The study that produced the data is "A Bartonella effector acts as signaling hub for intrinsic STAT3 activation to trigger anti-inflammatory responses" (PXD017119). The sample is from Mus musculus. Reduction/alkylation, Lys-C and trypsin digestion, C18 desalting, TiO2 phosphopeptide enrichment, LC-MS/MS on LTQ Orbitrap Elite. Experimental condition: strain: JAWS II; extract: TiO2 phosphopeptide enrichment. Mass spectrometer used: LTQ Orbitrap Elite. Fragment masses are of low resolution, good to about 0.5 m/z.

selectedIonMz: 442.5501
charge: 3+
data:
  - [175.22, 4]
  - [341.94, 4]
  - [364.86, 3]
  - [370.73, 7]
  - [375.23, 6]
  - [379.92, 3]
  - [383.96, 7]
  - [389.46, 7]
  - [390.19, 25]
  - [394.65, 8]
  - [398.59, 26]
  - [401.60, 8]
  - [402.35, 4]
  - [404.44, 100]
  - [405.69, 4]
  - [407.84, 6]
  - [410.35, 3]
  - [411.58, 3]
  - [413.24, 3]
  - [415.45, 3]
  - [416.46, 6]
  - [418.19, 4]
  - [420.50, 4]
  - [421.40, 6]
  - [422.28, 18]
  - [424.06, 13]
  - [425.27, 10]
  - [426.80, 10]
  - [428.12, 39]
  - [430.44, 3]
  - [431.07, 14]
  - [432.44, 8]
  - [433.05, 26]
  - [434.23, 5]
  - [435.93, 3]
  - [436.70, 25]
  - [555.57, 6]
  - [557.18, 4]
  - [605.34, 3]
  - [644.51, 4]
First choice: RQLVAIDS[Phospho]GMR
Estimated confidence: favoured, 70%
Peak identities: b7-NH3++ or b7-H2O++ 390.19, prec-H2O+++ 436.70, y1 175.22